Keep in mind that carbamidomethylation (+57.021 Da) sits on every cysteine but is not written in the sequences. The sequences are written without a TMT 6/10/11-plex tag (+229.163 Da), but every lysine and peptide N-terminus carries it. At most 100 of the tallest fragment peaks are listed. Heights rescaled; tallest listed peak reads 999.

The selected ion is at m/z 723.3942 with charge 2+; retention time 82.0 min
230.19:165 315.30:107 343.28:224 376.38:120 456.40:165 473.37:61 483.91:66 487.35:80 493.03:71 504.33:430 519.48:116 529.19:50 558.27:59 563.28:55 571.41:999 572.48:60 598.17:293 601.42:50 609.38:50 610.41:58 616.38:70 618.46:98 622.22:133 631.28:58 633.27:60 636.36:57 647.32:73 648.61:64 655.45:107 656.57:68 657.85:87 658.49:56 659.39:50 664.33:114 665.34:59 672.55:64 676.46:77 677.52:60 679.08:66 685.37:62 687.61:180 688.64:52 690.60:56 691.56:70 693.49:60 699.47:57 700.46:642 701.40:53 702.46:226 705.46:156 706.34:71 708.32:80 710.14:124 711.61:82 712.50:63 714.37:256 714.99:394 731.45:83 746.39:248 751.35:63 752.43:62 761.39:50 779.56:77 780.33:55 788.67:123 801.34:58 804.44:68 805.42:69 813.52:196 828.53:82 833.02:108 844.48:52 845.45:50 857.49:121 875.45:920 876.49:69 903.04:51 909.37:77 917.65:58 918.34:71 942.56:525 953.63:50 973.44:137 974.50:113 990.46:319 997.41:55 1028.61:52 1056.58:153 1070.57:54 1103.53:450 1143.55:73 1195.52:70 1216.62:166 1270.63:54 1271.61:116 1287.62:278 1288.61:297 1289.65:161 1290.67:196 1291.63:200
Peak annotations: 504.33 y(4), 633.27 y(5) +E, 746.39 y(6) +L, 875.45 y(7) +E, 990.46 y(8) +D, 1103.53 y(9) +I, 343.28 b(1) +L, 456.40 b(2) +I, 571.41 b(3) +D, 700.46 b(4) +E, 813.52 b(5) +L, 942.56 b(6) +E, 1056.58 b(7) +N, 1143.55 b(8) +S, 1271.61 b(9) +Q, 616.38 y(5)-NH3, 857.49 y(7)-H2O, 973.44 y(8)-NH3, 315.30 a(1), 1028.61 a(7), 714.37 precursor-H2O^2+, 572.48 b(3) 13C, 701.40 b(4) 13C, 876.49 y(7) 13C
Candidate: LIDELENSQR (very high, 99%)
Elemental formula: C58[13C]4H105N16[15N]O22 | Mass error: +1.0 ppm | Intensity explained: 47% | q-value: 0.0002 | Protein: Kinesin-like protein KIF21B (KIF21B, O75037) | Measured neutral mass: 1444.774 Da | Residues the ladder does not order: none

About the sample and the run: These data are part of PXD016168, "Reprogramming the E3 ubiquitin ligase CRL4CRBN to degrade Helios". Species: Homo sapiens. The protease used was trypsin. Fragmentation: CID; instrument: Orbitrap Fusion Lumos. MS2 resolution: low (0.5 m/z tolerance).